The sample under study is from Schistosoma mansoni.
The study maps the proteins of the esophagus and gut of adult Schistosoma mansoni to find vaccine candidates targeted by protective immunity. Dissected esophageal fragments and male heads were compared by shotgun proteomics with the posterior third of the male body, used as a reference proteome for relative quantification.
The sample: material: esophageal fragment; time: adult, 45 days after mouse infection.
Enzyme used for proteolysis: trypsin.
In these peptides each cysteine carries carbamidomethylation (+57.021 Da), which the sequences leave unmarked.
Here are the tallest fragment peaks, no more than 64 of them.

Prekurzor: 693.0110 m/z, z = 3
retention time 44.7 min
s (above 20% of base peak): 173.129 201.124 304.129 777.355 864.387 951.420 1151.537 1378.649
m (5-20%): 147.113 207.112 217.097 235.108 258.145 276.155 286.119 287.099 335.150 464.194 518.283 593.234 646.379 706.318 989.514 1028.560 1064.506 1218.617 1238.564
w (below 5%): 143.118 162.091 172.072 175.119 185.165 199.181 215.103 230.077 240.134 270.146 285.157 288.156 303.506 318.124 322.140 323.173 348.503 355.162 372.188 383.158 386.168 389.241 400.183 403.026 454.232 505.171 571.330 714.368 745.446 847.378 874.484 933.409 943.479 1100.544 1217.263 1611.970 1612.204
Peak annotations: 147.113 (y(1) +K), 276.155 (y(2) +E), 389.241 (y(3) +I), 518.283 (y(4) +E), 646.379 (y(5) +K), 745.446 (y(6) +V), 874.484 (y(7) +E), 989.514 (y(8) +D), 1218.617 (y(10) +TQ), 1378.649 (y(11) +C), 201.124 (b(2) +SI), 258.145 (y(2)-H2O), 1100.544 (y(9)-NH3), 173.129 (a(2)), 285.157 (int NGL), 287.099 (int DNG), 386.168 (int VDNG), 400.183 (int DNGL), 505.171 (int CTQD)
Candidate: SIVDNGLCTQDEVKEIEK, confident, 99%
Chemical formula: C86H145N23O34S | Precursor error: +3.2 ppm | Bond coverage: 11 of 17 | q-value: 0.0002 | Measured neutral mass: 2076.011 Da